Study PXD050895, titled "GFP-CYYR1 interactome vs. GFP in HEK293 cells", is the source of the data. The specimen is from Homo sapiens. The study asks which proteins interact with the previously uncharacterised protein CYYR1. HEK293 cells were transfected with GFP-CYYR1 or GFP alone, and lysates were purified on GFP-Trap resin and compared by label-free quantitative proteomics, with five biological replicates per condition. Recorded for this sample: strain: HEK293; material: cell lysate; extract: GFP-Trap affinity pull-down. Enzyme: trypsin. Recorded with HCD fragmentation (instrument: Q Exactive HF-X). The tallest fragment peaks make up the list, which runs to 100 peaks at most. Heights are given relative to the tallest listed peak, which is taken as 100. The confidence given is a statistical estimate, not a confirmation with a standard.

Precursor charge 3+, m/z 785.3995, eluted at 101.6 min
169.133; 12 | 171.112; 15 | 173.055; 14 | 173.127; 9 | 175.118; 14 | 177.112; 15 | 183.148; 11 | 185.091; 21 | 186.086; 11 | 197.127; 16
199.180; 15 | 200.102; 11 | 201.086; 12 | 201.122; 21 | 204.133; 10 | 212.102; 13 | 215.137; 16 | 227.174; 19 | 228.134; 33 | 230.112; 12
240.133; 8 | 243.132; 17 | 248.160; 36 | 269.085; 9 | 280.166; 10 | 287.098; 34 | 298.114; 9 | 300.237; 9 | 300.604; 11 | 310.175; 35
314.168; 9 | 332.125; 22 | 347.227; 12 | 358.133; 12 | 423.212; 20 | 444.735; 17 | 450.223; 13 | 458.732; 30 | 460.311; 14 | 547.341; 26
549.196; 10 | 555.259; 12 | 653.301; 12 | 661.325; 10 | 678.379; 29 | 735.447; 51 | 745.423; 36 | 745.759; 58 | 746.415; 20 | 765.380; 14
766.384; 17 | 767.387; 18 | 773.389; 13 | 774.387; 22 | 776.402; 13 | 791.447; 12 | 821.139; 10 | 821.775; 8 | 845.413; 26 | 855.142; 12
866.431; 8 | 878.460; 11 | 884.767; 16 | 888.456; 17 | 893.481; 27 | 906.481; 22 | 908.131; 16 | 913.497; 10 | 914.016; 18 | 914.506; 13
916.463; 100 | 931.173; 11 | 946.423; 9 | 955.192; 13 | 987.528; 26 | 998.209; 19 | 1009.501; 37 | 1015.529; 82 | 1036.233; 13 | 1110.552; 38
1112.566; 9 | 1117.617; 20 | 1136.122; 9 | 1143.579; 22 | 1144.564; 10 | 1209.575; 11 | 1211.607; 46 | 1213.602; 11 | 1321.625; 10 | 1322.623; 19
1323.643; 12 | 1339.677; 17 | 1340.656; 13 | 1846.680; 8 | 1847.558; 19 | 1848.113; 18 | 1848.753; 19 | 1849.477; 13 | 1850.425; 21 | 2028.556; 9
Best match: GGLDRFQAAVQTTCDLMSLVTK
Probability correct: 0.99
Lower-ranked matches: none
Chemical formula: C100H168N28O33S2
Precursor error: -0.1 ppm
Explained intensity: 39%
Backbone bonds with an ion: 15 of 21
Protein: Phosphorylase b kinase regulatory subunit alpha, skeletal muscle isoform (PHKA1, P46020)
Taxon: Homo sapiens
Peak assignments: y2 at 248.160, y3 at 347.227, y4 at 460.311, y5 at 547.341, y6 at 678.379, y8 at 906.481, y9 at 1009.501, y10 at 1110.552, y11 at 1211.607, y12 at 1339.677, y21 3+ at 766.384, b3 at 228.134, b7 at 774.387, b8 at 845.413, b8 2+ at 423.212, b9 at 916.463, b9 2+ at 458.732, b10 at 1015.529, b11 at 1143.579, y12-H2O at 1321.625, y12-NH3 at 1322.623, y12-H2O 2+ at 661.325, b9-NH3 2+ at 450.223, a10 at 987.528, internal-CDL at 332.125